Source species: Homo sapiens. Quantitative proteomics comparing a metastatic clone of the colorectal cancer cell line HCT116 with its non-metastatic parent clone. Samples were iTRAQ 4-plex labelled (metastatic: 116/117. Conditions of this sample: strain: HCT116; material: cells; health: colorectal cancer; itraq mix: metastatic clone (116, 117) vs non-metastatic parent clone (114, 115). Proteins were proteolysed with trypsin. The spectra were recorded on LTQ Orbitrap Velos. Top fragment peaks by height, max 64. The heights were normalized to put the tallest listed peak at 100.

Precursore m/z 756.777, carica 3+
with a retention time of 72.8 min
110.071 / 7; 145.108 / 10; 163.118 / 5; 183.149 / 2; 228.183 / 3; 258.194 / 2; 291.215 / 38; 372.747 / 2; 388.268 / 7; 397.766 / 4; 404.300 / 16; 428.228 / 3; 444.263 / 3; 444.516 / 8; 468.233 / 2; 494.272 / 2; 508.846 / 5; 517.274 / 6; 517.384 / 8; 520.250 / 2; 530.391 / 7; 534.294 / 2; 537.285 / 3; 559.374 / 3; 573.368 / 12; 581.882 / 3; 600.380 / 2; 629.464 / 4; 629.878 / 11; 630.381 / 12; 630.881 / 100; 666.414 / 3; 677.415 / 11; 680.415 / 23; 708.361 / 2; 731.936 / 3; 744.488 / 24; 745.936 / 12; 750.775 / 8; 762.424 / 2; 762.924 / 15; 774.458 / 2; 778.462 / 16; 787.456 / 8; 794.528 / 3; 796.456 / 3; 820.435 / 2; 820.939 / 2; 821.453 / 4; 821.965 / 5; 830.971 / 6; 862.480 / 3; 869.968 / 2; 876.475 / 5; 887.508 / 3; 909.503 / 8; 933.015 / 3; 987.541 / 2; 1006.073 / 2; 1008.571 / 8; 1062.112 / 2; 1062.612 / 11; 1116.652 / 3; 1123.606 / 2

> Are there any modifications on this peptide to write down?
Yes. What should be reported: an iTRAQ 4-plex tag on the N-terminus, an iTRAQ 4-plex tag on K2, an iTRAQ 4-plex tag on K5, carbamidomethylation on C11 and an iTRAQ 4-plex tag on K14.

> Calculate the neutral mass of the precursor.
That works out to 2267.309 Da: (m/z − 1.00728) × 3.

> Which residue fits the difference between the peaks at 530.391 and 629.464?
The gap amounts to 99.073; the matching residue is valine (V) at residue mass 99.068.

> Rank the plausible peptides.
- [iTRAQ4plex]-LK[iTRAQ4plex]VDK[iTRAQ4plex]EDVMTC[Carbamidomethyl]LIK[iTRAQ4plex] (prob. 99%)

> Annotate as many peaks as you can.
y1 = 291.215 | y2 = 404.300 | y3 = 517.384 | y4 = 677.415 | y5 = 778.462 | y6 = 909.503 | y7 = 1008.571 | y8 = 1123.606 | y10++ = 762.924 | y11++ = 820.435 | y12++ = 869.968 | y13++ = 1006.073 | b1 = 258.194 | b2 = 530.391 | b3 = 629.464 | b4 = 744.488 | b4++ = 372.747 | b5++ = 508.846 | b6++ = 573.368 | b7++ = 630.881 | b8++ = 680.415 | b9++ = 745.936 | b10++ = 796.456 | b11++ = 876.475 | b12++ = 933.015 | b10-H2O++ = 787.456 | p-H2O+++ = 750.775 | DK[iTRAQ4plex]E internal = 517.274 | cleaved tag = 145.108 | y11++ 13C = 820.939 | y11++ 13C2 = 821.453 | y11++ 13C3 = 821.965

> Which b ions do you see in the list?
b1, b2, b3, b4, b5, b6, b7, b8, b9, b10, b11 and b12.

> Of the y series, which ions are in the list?
y1, y2, y3, y4, y5, y6, y7, y8, y10, y11, y12 and y13.

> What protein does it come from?
4'-phosphopantetheine phosphatase (PANK4, Q9NVE7), residues 140 to 153.